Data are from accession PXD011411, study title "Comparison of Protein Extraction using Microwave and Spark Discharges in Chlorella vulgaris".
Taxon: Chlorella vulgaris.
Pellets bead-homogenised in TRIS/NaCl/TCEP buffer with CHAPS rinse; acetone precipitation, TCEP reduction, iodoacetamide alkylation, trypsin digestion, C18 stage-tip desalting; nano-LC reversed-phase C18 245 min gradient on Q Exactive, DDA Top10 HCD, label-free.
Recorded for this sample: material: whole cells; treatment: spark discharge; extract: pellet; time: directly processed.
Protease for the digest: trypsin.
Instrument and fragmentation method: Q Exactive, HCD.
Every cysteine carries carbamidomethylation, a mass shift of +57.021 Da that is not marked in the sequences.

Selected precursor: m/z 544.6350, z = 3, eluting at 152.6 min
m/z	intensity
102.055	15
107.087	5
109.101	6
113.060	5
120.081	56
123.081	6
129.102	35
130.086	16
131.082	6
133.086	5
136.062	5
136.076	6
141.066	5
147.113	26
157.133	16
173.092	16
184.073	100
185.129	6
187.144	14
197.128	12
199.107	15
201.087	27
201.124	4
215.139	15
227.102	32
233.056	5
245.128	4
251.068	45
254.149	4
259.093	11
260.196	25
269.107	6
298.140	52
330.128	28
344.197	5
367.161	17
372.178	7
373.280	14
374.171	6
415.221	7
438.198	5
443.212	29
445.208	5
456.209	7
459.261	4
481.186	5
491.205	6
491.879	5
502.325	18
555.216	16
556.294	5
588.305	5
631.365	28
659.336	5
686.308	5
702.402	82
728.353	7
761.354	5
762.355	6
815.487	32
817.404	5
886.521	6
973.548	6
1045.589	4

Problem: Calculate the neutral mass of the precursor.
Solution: Neutral mass = 3 × (m/z − 1.00728) = 1630.883 Da.

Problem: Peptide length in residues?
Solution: The peptide has 15 residues.

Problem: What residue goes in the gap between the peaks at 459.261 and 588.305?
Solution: Gap 129.044: glutamate (E), residue mass 129.043.

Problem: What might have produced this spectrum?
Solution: ITFPEASAIAEELLK
Confidence in the match: 0.99

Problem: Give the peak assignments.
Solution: 147.113 is y1, 260.196 is y2, 373.280 is y3, 187.144 is y3^2, 502.325 is y4, 631.365 is y5, 702.402 is y6, 815.487 is y7, 886.521 is y8, 973.548 is y9, 215.139 is b2, 459.261 is b4, 588.305 is b5, 659.336 is b6, 817.404 is b8, 129.102 is y1-H2O, 130.086 is y1-NH3, 197.128 is b2-H2O, 344.197 is b3-H2O, 728.353 is b7-H2O, 298.140 is PEA internal, 330.128 is AEE internal, 372.178 is EEL internal, 374.171 is FPE internal, 443.212 is IAEE internal, 445.208 is FPEA internal, 456.209 is PEASA internal, 102.055 is imm(E), 120.081 is imm(F)

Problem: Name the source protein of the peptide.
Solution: ATP synthase subunit gamma, mitochondrial (D9Q98_009548, A0A9D4YSG8), residues 185 to 199.

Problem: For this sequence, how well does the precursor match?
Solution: The theoretical m/z is 544.6345, which gives an error of +0.8 ppm.

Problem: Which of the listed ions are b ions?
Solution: b2, b4, b5, b6 and b8.